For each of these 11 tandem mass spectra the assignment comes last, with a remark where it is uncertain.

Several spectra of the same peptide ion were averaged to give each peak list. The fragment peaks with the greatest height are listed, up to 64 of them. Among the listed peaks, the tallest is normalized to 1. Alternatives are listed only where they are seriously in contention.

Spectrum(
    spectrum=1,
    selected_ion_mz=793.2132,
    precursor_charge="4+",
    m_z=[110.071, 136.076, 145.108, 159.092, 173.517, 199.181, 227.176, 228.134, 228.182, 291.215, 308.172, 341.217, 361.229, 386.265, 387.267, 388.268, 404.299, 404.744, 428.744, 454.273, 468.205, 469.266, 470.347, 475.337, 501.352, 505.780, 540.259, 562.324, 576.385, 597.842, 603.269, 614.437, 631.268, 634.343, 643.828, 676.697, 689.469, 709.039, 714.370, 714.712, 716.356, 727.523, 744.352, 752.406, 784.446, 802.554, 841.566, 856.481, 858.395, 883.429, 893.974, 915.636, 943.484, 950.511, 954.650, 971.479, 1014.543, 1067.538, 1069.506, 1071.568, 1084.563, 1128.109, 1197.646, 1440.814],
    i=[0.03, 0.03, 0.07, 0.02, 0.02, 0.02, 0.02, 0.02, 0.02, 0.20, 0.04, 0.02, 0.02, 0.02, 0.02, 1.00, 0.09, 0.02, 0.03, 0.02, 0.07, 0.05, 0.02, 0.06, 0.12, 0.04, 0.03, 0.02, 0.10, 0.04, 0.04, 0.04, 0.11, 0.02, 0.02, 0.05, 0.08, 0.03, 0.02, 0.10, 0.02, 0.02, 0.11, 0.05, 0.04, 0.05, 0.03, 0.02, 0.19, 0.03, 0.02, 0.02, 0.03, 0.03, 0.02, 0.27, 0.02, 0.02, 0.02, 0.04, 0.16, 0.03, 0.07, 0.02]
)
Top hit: [+144.1021]-IVLHNSEFSDNK[+144.1021]NLQNLLILTAIK[+144.1021]
Probability correct: 0.99
Alternative assignments: none
Share of listed intensity explained: 29%
Bond coverage: 16 of 23
Residues whose order the peaks leave open: I1-L3, H4-N5, F8-D10, N11-N13
Assigned peaks:
y1	291.215
y4	576.385
b16(3+)	714.712
y2	404.299
y5	689.469
intact tag	145.108
y3	475.337
b15(3+)	676.697
b17(3+)	752.406
b7(2+)	469.266
y6	802.554
b16(2+)	1071.568
immonium H	110.071
b17(2+)	1128.109
b14(2+)	950.511
int. NLL	341.217
b15(2+)	1014.543
b5(2+)	361.229
b3	470.347
b13(2+)	893.974
y7	915.636
b6(2+)	404.744
b10(2+)	643.828

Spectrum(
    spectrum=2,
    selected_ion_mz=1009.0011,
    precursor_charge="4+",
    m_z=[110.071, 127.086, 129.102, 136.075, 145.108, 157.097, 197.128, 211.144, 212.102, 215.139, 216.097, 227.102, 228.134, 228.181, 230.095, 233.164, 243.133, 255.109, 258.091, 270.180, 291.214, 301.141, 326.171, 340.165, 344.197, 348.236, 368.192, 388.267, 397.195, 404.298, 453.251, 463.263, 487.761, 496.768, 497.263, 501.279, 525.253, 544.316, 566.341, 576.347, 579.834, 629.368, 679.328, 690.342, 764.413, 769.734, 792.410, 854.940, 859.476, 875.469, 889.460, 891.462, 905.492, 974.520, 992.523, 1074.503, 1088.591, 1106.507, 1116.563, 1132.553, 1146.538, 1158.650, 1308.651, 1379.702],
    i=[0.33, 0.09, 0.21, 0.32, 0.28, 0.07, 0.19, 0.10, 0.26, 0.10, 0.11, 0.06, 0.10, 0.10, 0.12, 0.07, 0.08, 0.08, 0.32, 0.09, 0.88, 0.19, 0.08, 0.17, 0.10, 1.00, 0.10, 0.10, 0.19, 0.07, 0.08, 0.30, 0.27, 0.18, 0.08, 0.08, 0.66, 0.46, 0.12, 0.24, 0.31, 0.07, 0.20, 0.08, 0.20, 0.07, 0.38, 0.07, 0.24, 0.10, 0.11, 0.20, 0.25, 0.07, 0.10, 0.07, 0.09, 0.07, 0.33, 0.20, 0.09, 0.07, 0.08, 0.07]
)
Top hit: [+144.1021]-HDQPGLLSM[+15.9949]ANAGPNTNSSQFFITLVPC[+57.0215]PW[+15.9949]LDGK[+144.1021]
Probability correct: 0.85
Alternative assignments: none
Share of listed intensity explained: 61%
Bond coverage: 12 of 33
Residues whose order the peaks leave open: H1-D2, P4-G5, M9-V26, P27-C28, P29-W30
Assigned peaks:
y2	348.236
y1	291.214
b3	525.253
b6	792.410
immonium H	110.071
int. PC[+57.0215]	258.091
y3	463.263
intact tag	145.108
b8-H2O(2+)	487.761
int. PN	212.102
b7	905.492
y4	576.347
b5	679.328
y8	1132.553
a6	764.413
int. VP	197.128
b2	397.195
b8(2+)	496.768
b5(2+)	340.165
int. PC[+57.0215]-CO	230.095
int. NT	216.097
y6	875.469
int. IT	215.139
b8	992.523
a3	497.263
b7(2+)	453.251
b8-H2O	974.520

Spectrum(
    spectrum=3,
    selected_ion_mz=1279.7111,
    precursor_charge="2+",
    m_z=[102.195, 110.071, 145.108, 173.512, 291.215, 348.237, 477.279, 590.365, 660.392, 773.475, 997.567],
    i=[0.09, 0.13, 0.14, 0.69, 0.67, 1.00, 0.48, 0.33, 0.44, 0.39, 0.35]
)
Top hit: [+144.1021]-K[+144.1021]NEISHVSTGGGASLELLEGK[+144.1021]
Probability correct: 0.90
Alternative assignments: none
Share of listed intensity explained: 83%
Bond coverage: 7 of 20
Residues whose order the peaks leave open: K1-E3, S5-H6, V7-L17
Assigned peaks:
y2	348.237
y1	291.215
y3	477.279
b3	660.392
b4	773.475
b6	997.567
y4	590.365
intact tag	145.108
immonium H	110.071

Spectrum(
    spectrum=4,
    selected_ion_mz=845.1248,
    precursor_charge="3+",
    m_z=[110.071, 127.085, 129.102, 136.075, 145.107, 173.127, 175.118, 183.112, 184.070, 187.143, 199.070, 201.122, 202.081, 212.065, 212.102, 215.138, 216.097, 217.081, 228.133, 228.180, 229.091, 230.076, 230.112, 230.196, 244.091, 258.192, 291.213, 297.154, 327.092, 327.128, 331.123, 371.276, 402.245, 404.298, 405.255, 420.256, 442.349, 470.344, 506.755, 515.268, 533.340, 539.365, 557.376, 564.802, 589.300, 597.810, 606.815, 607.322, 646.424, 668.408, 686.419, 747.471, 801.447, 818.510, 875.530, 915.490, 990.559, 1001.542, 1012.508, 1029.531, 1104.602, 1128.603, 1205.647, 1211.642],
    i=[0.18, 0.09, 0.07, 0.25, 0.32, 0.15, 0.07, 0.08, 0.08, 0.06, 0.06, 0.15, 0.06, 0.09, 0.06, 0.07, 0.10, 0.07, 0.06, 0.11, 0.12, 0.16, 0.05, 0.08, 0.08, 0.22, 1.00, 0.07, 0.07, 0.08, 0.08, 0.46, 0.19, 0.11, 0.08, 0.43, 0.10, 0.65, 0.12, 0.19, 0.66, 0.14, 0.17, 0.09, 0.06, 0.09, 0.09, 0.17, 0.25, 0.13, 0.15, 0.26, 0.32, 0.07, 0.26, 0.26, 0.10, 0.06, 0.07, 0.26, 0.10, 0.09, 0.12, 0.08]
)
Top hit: [+144.1021]-IIVSEDNNVTVTNDGATILEK[+144.1021]
Probability correct: 0.99
Alternative assignments: none
Share of listed intensity explained: 79%
Bond coverage: 19 of 20
Residues whose order the peaks leave open: T10-V11
Assigned peaks:
y1	291.213
y3	533.340
b3	470.344
b2	371.276
y2	420.256
intact tag	145.107
b6	801.447
y5	747.471
y7	875.530
b8	1029.531
b7	915.490
y4	646.424
b1	258.192
y2-H2O	402.245
b4	557.376
int. DN	230.076
b5	686.419
int. VT	201.122
int. VT-CO	173.127
b4-H2O	539.365
b5-H2O	668.408
y10	1205.647
int. NN	229.091
y8	990.559
y9	1104.602
a3	442.349
int. TN	216.097
b9	1128.603
int. DGA	244.091
b10-H2O	1211.642
int. TND	331.123
int. VT-H2O	183.112
a1	230.196
int. TI	215.138
b8-NH3	1012.508
int. SE	217.081
y6	818.510
int. GAT-H2O	212.102
int. SE-H2O	199.070
int. DN-CO	202.081
int. TI-CO	187.143
a8	1001.542
int. GAT	230.112

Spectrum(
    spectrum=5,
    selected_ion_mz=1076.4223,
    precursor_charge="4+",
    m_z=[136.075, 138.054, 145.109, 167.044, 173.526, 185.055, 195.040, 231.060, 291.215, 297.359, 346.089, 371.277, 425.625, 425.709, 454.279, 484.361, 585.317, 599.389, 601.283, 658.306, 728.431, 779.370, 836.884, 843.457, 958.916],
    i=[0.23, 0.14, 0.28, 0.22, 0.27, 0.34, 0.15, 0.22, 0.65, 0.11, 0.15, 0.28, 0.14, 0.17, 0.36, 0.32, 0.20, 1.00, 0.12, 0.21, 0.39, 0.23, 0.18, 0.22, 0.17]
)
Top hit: [+144.1021]-IILDEDDDDDDDDDDDYDDEDDEINRDSEEMYK[+144.1021]
Probability correct: 0.90
Alternative assignments: none
Share of listed intensity explained: 77%
Bond coverage: 13 of 32
Residues whose order the peaks leave open: I1-I2, D7-D19, E20-D21, E23-I24, R26-E30
Assigned peaks:
b4	599.389
y1	291.215
b5	728.431
y2	454.279
b3	484.361
b2	371.277
intact tag	145.109
y11(2+)	779.370
immonium Y	136.075
int. DD	231.060
b6	843.457
y9(2+)	658.306
y3	585.317
y12(2+)	836.884
y14(2+)	958.916
int. DDD	346.089
y8(2+)	601.283

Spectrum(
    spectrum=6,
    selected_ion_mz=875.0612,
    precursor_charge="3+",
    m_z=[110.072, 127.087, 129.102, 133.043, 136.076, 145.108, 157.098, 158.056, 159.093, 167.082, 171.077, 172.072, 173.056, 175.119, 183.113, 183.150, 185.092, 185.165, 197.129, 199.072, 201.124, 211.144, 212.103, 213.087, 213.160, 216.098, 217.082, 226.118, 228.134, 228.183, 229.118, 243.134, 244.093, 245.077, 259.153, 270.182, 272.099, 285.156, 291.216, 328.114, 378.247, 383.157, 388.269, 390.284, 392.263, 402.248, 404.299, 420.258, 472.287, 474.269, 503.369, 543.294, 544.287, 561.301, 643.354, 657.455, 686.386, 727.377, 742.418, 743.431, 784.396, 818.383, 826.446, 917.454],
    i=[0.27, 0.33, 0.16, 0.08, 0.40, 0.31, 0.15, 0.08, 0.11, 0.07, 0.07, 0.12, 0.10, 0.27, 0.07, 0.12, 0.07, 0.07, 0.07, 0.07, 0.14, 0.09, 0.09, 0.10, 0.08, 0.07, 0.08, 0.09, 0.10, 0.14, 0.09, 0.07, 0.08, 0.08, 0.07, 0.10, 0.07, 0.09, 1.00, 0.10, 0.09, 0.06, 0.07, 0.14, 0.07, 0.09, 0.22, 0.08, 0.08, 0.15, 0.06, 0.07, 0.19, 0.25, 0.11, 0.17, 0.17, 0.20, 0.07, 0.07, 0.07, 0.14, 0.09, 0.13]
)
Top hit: [+144.1021]-ITDSPC[+57.0215]VLVTS[+79.9663]EFGWSANMER
Probability correct: 0.35
Alternative assignments: [+144.1021]-ITDSPC[+57.0215]VLVTSEFGWS[+79.9663]ANMER (confidence 0.30); [+144.1021]-ITDSPC[+57.0215]VLVT[+79.9663]SEFGWSANMER (confidence 0.20)
Assigned peaks (best match):
intact tag	145.108
y1	175.119
b4	561.301
b3	474.269
b6	818.383
b7	917.454
immonium W	159.093
immonium C(cam)	133.043
b4-H2O	543.294

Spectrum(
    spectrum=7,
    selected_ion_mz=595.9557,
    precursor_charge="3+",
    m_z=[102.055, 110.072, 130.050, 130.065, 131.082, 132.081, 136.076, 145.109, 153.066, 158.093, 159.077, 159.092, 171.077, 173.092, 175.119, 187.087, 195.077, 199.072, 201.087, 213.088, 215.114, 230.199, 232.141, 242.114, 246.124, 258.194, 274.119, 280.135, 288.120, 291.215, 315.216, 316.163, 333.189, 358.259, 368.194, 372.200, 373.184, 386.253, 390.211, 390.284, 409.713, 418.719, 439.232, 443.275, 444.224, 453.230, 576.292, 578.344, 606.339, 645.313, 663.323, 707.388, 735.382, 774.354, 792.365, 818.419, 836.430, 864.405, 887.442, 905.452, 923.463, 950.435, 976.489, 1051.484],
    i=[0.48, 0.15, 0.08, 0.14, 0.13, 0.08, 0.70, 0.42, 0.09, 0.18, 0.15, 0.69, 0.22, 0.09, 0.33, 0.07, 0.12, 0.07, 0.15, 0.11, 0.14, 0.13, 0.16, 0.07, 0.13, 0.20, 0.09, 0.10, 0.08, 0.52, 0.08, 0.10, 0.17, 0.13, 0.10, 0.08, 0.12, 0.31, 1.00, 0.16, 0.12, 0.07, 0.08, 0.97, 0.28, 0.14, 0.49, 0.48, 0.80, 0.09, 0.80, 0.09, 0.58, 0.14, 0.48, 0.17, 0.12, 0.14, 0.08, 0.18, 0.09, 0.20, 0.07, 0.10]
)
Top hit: [+144.1021]-LGAGYETSAESWGTGR
Probability correct: 0.99
Alternative assignments: none
Share of listed intensity explained: 81%
Bond coverage: 15 of 15
Residues whose order the peaks leave open: none
Assigned peaks:
y4	390.211
b4	443.275
b5	606.339
y6	663.323
immonium Y	136.076
immonium W	159.092
b6	735.382
y5	576.292
a5	578.344
y7	792.365
immonium E	102.055
intact tag	145.109
y1	175.119
b3	386.253
b1	258.194
y9	950.435
b8-H2O	905.452
y1-NH3	158.093
b7-H2O	818.419
y3	333.189
y2	232.141
int. SA	159.077
int. AE	201.087
y2-NH3	215.114
y7-H2O	774.354
a1	230.199
int. SW-CO	246.124
a3	358.259
int. SA-CO	131.082
b7	836.430
y4-NH3	373.184
y5-NH3(2+)	280.135
y3-NH3	316.163
y10	1051.484
a6	707.388
int. SW	274.119
y6-H2O	645.313
int. AE-CO	173.092
b8	923.463
y4-H2O	372.200
int. SAE	288.120
b2	315.216
b9-H2O	976.489

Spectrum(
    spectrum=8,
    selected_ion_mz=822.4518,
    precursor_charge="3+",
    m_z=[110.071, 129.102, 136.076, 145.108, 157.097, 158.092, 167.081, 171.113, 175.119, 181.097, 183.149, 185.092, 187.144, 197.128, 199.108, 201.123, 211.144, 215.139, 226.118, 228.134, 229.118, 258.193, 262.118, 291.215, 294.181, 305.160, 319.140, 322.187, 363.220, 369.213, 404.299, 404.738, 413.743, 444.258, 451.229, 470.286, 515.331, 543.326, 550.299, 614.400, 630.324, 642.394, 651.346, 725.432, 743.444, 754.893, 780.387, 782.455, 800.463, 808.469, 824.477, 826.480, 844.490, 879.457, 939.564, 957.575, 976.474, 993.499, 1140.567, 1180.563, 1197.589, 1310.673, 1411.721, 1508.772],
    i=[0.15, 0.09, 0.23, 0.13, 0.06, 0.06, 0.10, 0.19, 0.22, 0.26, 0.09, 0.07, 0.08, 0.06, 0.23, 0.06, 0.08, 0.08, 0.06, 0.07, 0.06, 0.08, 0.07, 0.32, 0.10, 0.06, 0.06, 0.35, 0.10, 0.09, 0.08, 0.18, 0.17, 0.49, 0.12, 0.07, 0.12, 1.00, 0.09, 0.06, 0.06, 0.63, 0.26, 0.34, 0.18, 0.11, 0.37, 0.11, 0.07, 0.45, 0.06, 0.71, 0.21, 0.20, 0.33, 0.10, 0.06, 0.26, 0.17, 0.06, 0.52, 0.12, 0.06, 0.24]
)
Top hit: [+144.1021]-LGEVVTTIPTIGFNVETVEFR
Probability correct: 0.99
Alternative assignments: none
Share of listed intensity explained: 79%
Bond coverage: 19 of 20
Residues whose order the peaks leave open: G2-E3
Assigned peaks:
b4	543.326
b7-H2O	826.480
b5	642.394
y10	1197.589
b3	444.258
y6	780.387
y2	322.187
b6-H2O	725.432
b8-H2O	939.564
int. PT-H2O	181.097
y5	651.346
y8	993.499
y13	1508.772
int. PT	199.108
y1	175.119
b7	844.490
y7	879.457
int. IG	171.113
b6	743.444
y9	1140.567
intact tag	145.108
a4	515.331
y11	1310.673
y3	451.229
y13(2+)	754.893
b8	957.575
int. PTIG	369.213
int. IP-CO	183.149
y4	550.299
int. IP	211.144
int. TI-CO	187.144
int. TI	215.139
b1	258.193
int. FN	262.118
y1-NH3	158.092
int. VT	201.123
int. GFN	319.140
y12	1411.721
int. TI-H2O	197.128
int. EV	229.118
a5	614.400
y8-NH3	976.474
y3(2+)	226.118
y10-NH3	1180.563
y2-NH3	305.160
int. PTIGFN	630.324

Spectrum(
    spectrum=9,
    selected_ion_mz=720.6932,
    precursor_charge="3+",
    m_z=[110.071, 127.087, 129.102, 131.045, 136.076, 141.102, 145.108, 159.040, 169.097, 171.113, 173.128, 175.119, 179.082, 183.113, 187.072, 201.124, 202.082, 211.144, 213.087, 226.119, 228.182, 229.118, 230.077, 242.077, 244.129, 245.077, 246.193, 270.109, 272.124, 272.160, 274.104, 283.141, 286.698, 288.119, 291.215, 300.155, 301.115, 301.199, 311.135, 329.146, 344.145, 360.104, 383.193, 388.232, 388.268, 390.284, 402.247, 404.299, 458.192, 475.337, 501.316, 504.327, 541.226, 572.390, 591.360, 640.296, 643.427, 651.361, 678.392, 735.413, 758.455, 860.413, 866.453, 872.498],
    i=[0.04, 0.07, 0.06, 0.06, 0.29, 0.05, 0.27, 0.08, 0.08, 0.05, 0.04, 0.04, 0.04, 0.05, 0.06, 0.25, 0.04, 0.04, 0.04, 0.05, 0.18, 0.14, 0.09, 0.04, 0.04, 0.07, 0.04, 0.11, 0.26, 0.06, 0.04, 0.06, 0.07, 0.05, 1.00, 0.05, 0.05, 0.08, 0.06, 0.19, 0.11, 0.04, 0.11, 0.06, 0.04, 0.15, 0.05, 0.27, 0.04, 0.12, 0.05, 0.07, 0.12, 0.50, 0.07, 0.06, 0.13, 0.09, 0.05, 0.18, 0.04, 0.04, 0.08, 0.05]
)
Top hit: [+144.1021]-GY[+79.9663]LVAMTGDGVNDAPALK[+144.1021]
Probability correct: 0.70
Alternative assignments: [+144.1021]-GYLVAMT[+79.9663]GDGVNDAPALK[+144.1021] (confidence 0.20)
Assigned peaks (best match):
y1	291.215
y4	572.390
immonium Y	136.076
y2	404.299
intact tag	145.108
int. DGV	272.124
int. VND	329.146
y5	643.427
y3	475.337
int. GDG	230.077
y4(2+)	286.698
int. NDA	301.115
y7	872.498
y6	758.455
int. TGD	274.104

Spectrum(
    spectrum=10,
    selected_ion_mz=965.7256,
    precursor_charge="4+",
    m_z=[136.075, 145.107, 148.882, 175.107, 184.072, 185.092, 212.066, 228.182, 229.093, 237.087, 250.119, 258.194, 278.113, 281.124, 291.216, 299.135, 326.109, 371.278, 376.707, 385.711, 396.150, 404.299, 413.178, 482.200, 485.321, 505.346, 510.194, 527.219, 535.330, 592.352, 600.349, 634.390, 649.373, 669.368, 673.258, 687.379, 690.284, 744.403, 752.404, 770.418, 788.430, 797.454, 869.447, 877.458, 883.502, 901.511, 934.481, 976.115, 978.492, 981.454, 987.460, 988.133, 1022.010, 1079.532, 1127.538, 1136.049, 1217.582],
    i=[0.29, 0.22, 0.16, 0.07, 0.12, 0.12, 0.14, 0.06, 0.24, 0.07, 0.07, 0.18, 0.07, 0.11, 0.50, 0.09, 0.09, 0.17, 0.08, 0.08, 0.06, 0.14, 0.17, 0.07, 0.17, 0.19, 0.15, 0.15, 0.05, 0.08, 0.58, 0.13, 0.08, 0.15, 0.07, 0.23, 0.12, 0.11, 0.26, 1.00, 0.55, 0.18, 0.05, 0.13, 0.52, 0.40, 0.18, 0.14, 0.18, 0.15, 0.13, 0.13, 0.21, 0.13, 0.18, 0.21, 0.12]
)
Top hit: [+144.1021]-IINDSTLPSNNNYNNSSNNNNNNNK[+144.1021]YETLK[+144.1021]
Probability correct: 0.99
Alternative assignments: none
Share of listed intensity explained: 69%
Bond coverage: 17 of 29
Residues whose order the peaks leave open: P8-S17
Assigned peaks:
b6-H2O	770.418
b4	600.349
b6	788.430
b7-H2O	883.502
y1	291.216
b7	901.511
immonium Y	136.075
int. NN	229.093
b5	687.379
intact tag	145.107
y3	505.346
y5	797.454
b1	258.194
y13(2+)	934.481
b2	371.278
int. PSNN	413.178
b3	485.321
b5-H2O	669.368
int. PSNNN	527.219
y2	404.299
y4	634.390
y12(2+)	877.458
int. PSNNNY	690.284
int. PS	185.092
int. PSN-H2O	281.124
int. PSN	299.135
y8(2+)	649.373
y7(2+)	592.352
int. NY	278.113
int. NY-CO	250.119
y6(2+)	535.330

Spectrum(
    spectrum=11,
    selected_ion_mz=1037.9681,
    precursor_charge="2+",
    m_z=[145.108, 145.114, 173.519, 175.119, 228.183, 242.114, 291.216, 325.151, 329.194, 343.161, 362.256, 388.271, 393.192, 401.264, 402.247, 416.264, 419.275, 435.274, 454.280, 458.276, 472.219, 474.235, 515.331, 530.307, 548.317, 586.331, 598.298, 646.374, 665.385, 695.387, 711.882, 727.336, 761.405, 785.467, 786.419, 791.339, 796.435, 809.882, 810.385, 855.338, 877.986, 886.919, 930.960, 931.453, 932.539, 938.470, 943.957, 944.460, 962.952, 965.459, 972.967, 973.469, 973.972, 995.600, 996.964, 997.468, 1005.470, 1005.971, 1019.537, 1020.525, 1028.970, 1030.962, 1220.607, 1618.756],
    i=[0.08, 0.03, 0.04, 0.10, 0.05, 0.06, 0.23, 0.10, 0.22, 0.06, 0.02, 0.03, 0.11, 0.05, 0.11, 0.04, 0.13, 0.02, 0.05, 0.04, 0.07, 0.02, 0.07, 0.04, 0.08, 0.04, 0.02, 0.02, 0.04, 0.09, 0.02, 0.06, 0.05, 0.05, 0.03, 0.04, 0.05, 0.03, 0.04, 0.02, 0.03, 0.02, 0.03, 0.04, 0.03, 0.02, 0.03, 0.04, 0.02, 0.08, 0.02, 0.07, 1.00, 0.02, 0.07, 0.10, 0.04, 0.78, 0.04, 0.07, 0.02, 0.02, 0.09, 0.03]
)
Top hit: [+144.1021]-LAEQAERYDEM[+15.9949]ADAM[+15.9949]R
Probability correct: 0.90
Alternative assignments: none
Share of listed intensity explained: 31%
Bond coverage: 6 of 15
Residues whose order the peaks leave open: L1-E3, A5-E6, R7-D9, E10-D13, A14-M15
Assigned peaks:
prec-CH4SO(2+)	1005.971
y3-CH4SO	329.194
y3	393.192
y1	175.119
b9	1220.607
intact tag	145.108
y7-CH4SO	791.339
b4	586.331
b3	458.276
b13-CH4SO	1618.756
b6	786.419
prec-H2O(2+)	1028.970
y7	855.338

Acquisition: Derived from Plasmodium falciparum. Fragmentation technique: HCD.